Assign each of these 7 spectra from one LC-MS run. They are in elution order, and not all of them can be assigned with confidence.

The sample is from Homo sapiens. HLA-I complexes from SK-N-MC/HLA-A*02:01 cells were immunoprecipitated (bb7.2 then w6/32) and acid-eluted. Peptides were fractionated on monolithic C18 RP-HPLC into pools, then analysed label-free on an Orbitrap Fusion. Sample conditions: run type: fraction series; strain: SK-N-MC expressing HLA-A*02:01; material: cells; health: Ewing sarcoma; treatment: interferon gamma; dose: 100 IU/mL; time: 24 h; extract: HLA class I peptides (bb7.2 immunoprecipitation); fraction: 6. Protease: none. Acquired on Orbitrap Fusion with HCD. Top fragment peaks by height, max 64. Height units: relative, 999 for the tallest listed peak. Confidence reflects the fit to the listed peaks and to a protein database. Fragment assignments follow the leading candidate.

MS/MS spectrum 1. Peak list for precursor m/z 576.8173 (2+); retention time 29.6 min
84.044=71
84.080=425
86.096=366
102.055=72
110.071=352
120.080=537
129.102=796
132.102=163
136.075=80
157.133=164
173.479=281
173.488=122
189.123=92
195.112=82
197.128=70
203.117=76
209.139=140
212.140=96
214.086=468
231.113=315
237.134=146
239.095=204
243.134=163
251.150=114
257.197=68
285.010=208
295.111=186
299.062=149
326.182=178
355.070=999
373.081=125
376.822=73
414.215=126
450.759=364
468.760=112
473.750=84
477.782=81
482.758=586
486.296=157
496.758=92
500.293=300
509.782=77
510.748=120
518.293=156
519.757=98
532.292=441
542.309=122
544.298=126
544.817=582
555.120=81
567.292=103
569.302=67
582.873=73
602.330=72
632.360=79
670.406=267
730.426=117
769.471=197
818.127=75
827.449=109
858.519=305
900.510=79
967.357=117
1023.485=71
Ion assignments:
| m/z | ion |
|---|---|
| 189.123 | y2 +VA |
| 326.182 | y3 +H |
| 602.330 | y5 +YI |
| 730.426 | y6 +K |
| 858.519 | y7 +K |
| 295.111 | b2 +FM(+15.99) |
| 827.449 | b6 |
| 482.758 | b7^2 +H |
| 532.292 | b8^2 +V |
| 231.113 | b2-CH4SO |
| 900.510 | b7-CH4SO |
| 473.750 | b7-H2O^2 |
| 544.817 | parent-CH4SO^2 |
| 414.215 | internal YIH |
| 542.309 | internal KYIH |
| 567.292 | internal M(+15.99)KKY |
| 84.080 | immonium K-NH3 |
| 86.096 | immonium L/I |
| 110.071 | immonium H |
| 120.080 | immonium F |
| 136.075 | immonium Y |
Candidates:
1) FM(+15.99)KKYIHVA [90%]
Chemical formula: C55H85N13O12S
Error: +3.4 ppm
Species: Homo sapiens

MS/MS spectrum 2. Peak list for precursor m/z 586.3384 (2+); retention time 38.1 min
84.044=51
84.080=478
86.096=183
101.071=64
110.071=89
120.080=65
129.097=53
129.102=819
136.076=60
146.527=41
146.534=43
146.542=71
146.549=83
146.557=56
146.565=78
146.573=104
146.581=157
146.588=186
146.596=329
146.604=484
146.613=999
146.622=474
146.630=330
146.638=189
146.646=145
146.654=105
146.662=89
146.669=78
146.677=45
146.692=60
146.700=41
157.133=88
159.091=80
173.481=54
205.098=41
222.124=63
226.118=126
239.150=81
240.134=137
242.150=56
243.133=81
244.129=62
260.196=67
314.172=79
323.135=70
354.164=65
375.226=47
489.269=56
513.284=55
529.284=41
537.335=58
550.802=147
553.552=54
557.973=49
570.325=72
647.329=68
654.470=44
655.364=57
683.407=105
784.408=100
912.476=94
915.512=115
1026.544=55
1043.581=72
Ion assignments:
| m/z | ion |
|---|---|
| 260.196 | y2 +KL |
| 375.226 | y3 +D |
| 489.269 | y4 +N |
| 915.512 | y8 |
| 1043.581 | y9 +Q |
| 570.325 | b5 |
| 683.407 | b6 +I |
| 912.476 | b8 +ND |
| 1026.544 | y9-NH3 |
| 513.284 | y9-H2O^2 |
| 239.150 | b2-H2O |
| 240.134 | b2-NH3 |
| 84.044 | immonium E-H2O |
| 84.080 | immonium K-NH3 |
| 86.096 | immonium L/I |
| 101.071 | immonium Q |
Candidates:
1) KQLEAINDKL [90%]
Chemical formula: C51H90N14O17
Error: +1.2 ppm
Species: Homo sapiens

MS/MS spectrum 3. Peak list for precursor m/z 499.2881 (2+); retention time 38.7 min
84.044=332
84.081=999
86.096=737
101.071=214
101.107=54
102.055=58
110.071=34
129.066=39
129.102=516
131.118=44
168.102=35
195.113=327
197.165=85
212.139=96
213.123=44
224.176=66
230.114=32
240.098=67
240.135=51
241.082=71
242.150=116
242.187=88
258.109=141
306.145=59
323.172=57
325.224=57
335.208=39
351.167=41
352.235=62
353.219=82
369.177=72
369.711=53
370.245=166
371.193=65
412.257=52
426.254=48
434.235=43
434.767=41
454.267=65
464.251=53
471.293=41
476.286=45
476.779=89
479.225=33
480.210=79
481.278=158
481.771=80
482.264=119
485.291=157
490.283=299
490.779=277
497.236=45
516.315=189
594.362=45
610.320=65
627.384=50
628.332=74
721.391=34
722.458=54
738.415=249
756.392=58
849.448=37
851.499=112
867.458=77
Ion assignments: no ion series assigned
Candidates: not identified

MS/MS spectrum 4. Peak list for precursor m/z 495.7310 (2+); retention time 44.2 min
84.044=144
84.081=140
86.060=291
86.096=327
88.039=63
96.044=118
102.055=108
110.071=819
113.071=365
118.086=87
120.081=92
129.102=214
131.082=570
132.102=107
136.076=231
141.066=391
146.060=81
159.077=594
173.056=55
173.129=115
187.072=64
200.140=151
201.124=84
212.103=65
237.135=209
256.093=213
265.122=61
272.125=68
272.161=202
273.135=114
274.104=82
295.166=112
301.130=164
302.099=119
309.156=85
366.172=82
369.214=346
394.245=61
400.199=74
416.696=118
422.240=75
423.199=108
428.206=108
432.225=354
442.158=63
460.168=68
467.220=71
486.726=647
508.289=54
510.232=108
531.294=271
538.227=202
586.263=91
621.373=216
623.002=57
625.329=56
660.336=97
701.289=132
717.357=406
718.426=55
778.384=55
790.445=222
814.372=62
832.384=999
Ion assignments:
| m/z | ion |
|---|---|
| 132.102 | y1 +L |
| 295.166 | y2 +Y |
| 432.225 | y3 +H |
| 531.294 | y4 +V |
| 660.336 | y5 +E |
| 717.357 | y6 +G |
| 832.384 | y7 +D |
| 416.696 | y7^2 |
| 467.220 | y8^2 +T |
| 159.077 | b2 +GT |
| 274.104 | b3 +D |
| 460.168 | b5 +GE |
| 814.372 | y7-H2O |
| 141.066 | b2-H2O |
| 256.093 | b3-H2O |
| 442.158 | b5-H2O |
| 131.082 | a2 |
| 486.726 | parent-H2O^2 |
| 173.056 | internal DG |
| 187.072 | internal GE |
| 237.135 | internal VH |
| 273.135 | internal HY-CO |
| 301.130 | internal HY |
| 302.099 | internal DGE |
| 400.199 | internal VHY |
| 423.199 | internal GEVH |
| 84.044 | immonium E-H2O |
| 86.096 | immonium L/I |
| 88.039 | immonium D |
| 102.055 | immonium E |
| 110.071 | immonium H |
| 136.076 | immonium Y |
Candidates:
1) GTDGEVHYL [99%]
Chemical formula: C43H63N11O16
Error: +2.0 ppm
Species: Homo sapiens
Probably mixed in: KAPPNLPPGV (2+, m/z 495.29): y1 118.086, b2 200.140, y3 272.161, y4 369.214, b4 394.245, b5 508.289, b6 621.373, b7 718.426, y8 790.445

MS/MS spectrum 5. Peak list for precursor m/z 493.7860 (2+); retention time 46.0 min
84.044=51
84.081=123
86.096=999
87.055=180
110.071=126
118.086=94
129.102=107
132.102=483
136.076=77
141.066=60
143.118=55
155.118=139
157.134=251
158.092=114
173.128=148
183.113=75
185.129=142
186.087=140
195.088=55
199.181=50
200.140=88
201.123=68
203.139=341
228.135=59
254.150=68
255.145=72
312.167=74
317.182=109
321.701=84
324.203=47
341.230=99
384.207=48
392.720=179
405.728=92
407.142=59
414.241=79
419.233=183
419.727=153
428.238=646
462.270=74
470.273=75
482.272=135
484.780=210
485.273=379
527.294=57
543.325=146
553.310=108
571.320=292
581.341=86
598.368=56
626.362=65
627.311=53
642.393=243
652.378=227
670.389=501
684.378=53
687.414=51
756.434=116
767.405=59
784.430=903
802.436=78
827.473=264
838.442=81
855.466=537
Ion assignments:
| m/z | ion |
|---|---|
| 132.102 | y1 +L |
| 203.139 | y2 +A |
| 317.182 | y3 +N |
| 802.436 | y7 |
| 185.129 | b2 +AL |
| 341.230 | b3 +R |
| 470.273 | b4 +E |
| 571.320 | b5 +T |
| 670.389 | b6 +V |
| 784.430 | b7 +N |
| 392.720 | b7^2 |
| 855.466 | b8 +A |
| 428.238 | b8^2 |
| 324.203 | b3-NH3 |
| 553.310 | b5-H2O |
| 652.378 | b6-H2O |
| 767.405 | b7-NH3 |
| 384.207 | b7-NH3^2 |
| 838.442 | b8-NH3 |
| 419.233 | b8-H2O^2 |
| 419.727 | b8-NH3^2 |
| 157.134 | a2 |
| 543.325 | a5 |
| 642.393 | a6 |
| 756.434 | a7 |
| 827.473 | a8 |
| 484.780 | parent-H2O^2 |
| 485.273 | parent-NH3^2 |
| 158.092 | internal NA-CO |
| 173.128 | internal TV-CO |
| 183.113 | internal TV-H2O |
| 186.087 | internal NA |
| 201.123 | internal TV |
| 84.044 | immonium E-H2O |
| 86.096 | immonium L/I |
| 87.055 | immonium N |
Candidates:
1) ALRETVNAL [99%]
Chemical formula: C42H75N13O14
Error: +1.8 ppm
Species: Homo sapiens

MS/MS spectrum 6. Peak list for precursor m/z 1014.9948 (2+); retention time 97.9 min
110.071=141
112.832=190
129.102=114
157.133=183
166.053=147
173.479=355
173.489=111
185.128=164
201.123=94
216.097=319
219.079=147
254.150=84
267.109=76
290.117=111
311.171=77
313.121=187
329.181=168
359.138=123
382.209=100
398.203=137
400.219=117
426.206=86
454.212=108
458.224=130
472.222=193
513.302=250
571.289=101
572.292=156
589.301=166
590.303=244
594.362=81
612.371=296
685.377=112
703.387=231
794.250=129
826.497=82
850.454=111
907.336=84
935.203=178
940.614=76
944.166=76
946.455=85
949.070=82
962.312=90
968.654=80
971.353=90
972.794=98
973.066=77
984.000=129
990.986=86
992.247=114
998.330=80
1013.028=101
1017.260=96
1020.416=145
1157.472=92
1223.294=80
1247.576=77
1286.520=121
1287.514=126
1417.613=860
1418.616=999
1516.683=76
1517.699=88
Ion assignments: no ion series assigned
Candidates: no reliable match

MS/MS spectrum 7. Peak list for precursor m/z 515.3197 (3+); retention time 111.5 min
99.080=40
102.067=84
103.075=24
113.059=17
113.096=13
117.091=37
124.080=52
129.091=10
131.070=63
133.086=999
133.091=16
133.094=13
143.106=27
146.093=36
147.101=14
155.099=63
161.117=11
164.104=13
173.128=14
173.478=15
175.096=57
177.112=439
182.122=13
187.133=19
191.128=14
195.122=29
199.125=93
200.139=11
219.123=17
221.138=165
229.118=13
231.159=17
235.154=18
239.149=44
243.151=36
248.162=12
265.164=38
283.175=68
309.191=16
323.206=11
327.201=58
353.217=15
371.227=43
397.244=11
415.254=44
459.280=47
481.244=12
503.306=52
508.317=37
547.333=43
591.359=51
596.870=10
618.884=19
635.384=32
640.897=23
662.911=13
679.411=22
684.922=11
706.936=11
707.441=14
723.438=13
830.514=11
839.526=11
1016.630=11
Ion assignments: no ion series assigned
Candidates: unidentified